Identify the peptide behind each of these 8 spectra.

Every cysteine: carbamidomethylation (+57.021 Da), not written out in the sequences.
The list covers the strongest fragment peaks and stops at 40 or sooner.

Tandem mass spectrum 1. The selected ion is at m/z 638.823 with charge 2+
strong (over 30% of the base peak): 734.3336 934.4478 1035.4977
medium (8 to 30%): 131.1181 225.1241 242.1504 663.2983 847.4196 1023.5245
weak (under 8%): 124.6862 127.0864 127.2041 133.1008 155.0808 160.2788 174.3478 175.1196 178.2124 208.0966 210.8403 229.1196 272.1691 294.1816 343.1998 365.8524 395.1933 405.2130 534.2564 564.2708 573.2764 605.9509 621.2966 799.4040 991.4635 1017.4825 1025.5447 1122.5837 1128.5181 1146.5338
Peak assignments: 175.12 -> y1+ +R | 405.21 -> y3+ +TE | 534.26 -> y4+ +E | 663.30 -> y5+ +E | 734.33 -> y6+ +A | 847.42 -> y7+ +L | 934.45 -> y8+ +S | 1035.50 -> y9+ +T | 242.15 -> b2+ +LQ | 343.20 -> b3+ +T | 1017.48 -> y9-H2O+ | 1146.53 -> y10-NH3+ | 573.28 -> y10-H2O++ | 225.12 -> b2-NH3+
Proposed peptide: LQTSLAEETER (0.99)
Theoretical neutral mass: 1275.6307 Da; Source protein: Coiled-coil domain-containing protein 186 (LOC113492347, A0A7E5VBF5); Observed mass: 1275.631 Da

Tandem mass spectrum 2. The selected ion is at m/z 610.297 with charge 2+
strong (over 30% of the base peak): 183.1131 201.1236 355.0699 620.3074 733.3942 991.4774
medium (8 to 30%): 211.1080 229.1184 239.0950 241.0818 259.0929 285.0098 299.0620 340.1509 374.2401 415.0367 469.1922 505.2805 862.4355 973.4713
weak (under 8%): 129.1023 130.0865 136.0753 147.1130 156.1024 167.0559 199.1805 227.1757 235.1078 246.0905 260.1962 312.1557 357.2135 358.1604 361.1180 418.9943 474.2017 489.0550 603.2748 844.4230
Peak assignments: 147.11 -> y1+ +K | 260.20 -> y2+ +I | 374.24 -> y3+ +N | 505.28 -> y4+ +M | 620.31 -> y5+ +D | 733.39 -> y6+ +L | 862.44 -> y7+ +E | 991.48 -> y8+ +E | 229.12 -> b2+ +EV | 358.16 -> b3+ +E | 129.10 -> y1-H2O+ | 130.09 -> y1-NH3+ | 357.21 -> y3-NH3+ | 603.27 -> y5-NH3+ | 844.42 -> y7-H2O+ | 973.47 -> y8-H2O+ | 211.11 -> b2-H2O+ | 340.15 -> b3-H2O+ | 469.19 -> b4-H2O+ | 201.12 -> a2+ | 241.08 -> internal EE-H2O | 246.09 -> internal MN | 259.09 -> internal EE | 361.12 -> internal DMN | 474.20 -> internal LDMN
Proposed peptide: EVEELDMNIK (0.99)
Theoretical neutral mass: 1218.5802 Da; Observed mass: 1218.579 Da

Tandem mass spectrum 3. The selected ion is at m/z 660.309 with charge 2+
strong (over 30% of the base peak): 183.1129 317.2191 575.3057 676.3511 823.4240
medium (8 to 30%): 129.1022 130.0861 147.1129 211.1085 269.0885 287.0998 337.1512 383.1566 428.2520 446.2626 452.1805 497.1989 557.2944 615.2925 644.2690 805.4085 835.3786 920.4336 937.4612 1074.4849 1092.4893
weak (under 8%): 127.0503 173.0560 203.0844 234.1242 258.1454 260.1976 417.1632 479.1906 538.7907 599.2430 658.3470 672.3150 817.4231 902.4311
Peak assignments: 147.11 -> y1+ +K | 260.20 -> y2+ +L | 317.22 -> y3+ +G | 446.26 -> y4+ +E | 575.31 -> y5+ +E | 676.35 -> y6+ +T | 823.42 -> y7+ +F | 937.46 -> y8+ +N | 211.11 -> b2+ +[Gln->pyro-Glu]-QV | 383.16 -> b4+ +GD | 497.20 -> b5+ +N | 644.27 -> b6+ +F | 129.10 -> y1-H2O+ | 130.09 -> y1-NH3+ | 428.25 -> y4-H2O+ | 557.29 -> y5-H2O+ | 658.35 -> y6-H2O+ | 805.41 -> y7-H2O+ | 920.43 -> y8-NH3+ | 1092.49 -> y10-NH3+ | 479.19 -> b5-H2O+ | 183.11 -> a2+ | 173.06 -> internal GD | 287.10 -> internal GDN | 417.16 -> internal TEEG
Proposed peptide: [Gln->pyro-Glu]-QVGDNFTEEGLK (0.99)
Theoretical neutral mass: 1318.6041 Da; Observed mass: 1318.603 Da

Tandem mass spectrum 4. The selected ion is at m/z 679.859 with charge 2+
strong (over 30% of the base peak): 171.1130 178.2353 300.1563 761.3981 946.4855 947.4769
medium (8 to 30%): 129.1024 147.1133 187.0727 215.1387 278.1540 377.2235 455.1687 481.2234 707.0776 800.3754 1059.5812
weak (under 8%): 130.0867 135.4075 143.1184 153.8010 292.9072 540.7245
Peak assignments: 147.11 -> y1+ +K | 278.15 -> y2+ +M | 377.22 -> y3+ +V | 761.40 -> y8+ | 946.49 -> y10+ +GQ | 171.11 -> b2+ +LG | 300.16 -> b3+ +E | 129.10 -> y1-H2O+ | 130.09 -> y1-NH3+ | 143.12 -> a2+ | 187.07 -> internal GE
Proposed peptide: LGELGQGNGGVVMK (0.99)
Theoretical neutral mass: 1357.7024 Da; Observed mass: 1357.703 Da

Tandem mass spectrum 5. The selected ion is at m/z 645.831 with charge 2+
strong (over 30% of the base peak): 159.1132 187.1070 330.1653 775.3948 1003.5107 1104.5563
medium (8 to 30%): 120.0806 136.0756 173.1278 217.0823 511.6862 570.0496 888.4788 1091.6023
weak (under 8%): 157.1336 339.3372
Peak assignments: 775.39 -> y7+ | 888.48 -> y8+ +L | 1003.51 -> y9+ +D | 1104.56 -> y10+ +T | 187.11 -> b2+ +SV | 159.11 -> a2+ | 217.08 -> internal TD | 330.17 -> internal TDL
Proposed peptide: SVTDLMPMIGAR (0.90)
Theoretical neutral mass: 1289.6472 Da; Observed mass: 1289.647 Da

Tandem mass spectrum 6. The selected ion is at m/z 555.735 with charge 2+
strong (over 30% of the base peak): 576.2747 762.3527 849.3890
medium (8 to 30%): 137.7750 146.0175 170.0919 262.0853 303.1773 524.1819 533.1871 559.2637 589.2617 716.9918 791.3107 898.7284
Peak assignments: 303.18 -> y3+ +GAR | 576.27 -> y6+ +GSE | 762.35 -> y7+ +W | 849.39 -> y8+ +S | 262.09 -> b2+ +NM[Oxidation]
Proposed peptide: NM[Oxidation]SWGSEGAR (0.90)
Theoretical neutral mass: 1109.4560 Da; Source protein: Serine protease K12H4.7 (LOC113496074, A0A7E5VRR0); Observed mass: 1109.455 Da

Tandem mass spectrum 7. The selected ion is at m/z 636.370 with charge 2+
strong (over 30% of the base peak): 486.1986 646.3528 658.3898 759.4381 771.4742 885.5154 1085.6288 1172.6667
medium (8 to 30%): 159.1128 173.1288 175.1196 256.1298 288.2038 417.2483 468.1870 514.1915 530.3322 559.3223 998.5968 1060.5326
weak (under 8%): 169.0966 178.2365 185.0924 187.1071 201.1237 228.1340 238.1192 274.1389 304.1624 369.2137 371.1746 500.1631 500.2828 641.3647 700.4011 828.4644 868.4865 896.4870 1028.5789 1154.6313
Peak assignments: 175.12 -> y1+ +R | 304.16 -> y2+ +E | 417.25 -> y3+ +L | 530.33 -> y4+ +L | 658.39 -> y5+ +Q | 771.47 -> y6+ +L | 885.52 -> y7+ +N | 998.60 -> y8+ +I | 1085.63 -> y9+ +S | 1172.67 -> y10+ +S | 187.11 -> b2+ +VS | 274.14 -> b3+ +S | 641.36 -> y5-NH3+ | 868.49 -> y7-NH3+ | 169.10 -> b2-H2O+ | 256.13 -> b3-H2O+ | 369.21 -> b4-H2O+ | 159.11 -> a2+ | 173.13 -> internal SI-CO | 201.12 -> internal SI | 228.13 -> internal IN
Proposed peptide: VSSINLQLLER (0.99)
Theoretical neutral mass: 1270.7245 Da; Observed mass: 1270.725 Da

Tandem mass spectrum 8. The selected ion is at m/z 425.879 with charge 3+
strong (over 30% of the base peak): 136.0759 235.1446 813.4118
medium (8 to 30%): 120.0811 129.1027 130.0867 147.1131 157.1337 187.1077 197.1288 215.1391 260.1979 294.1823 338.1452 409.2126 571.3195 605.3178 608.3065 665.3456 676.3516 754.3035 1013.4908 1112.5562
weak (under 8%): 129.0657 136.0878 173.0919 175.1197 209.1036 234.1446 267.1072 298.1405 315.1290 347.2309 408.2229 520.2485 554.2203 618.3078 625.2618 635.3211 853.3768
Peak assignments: 147.11 -> y1+ +K | 260.20 -> y2+ +L | 605.32 -> y5+ +TDE | 676.35 -> y6+ +A | 813.41 -> y7+ +H | 1013.49 -> y9+ +AE | 1112.56 -> y10+ +V | 129.10 -> y1-H2O+ | 130.09 -> y1-NH3+ | 235.14 -> a2+ | 173.09 -> internal AT | 209.10 -> internal HA | 267.11 -> internal EH | 338.15 -> internal AEH | 136.08 -> immonium Y
Proposed peptide: YVAEHATDELK (0.99)
Theoretical neutral mass: 1274.6143 Da; Source protein: Protein disulfide-isomerase (LOC113501793, A0A7E5WEJ6); Observed mass: 1274.615 Da

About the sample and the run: The study covers Spodoptera frugiperda and Trichoplusia ni. The digestion used trypsin. Where isotope peaks gave a fragment's charge, it was converted to its singly charged m/z.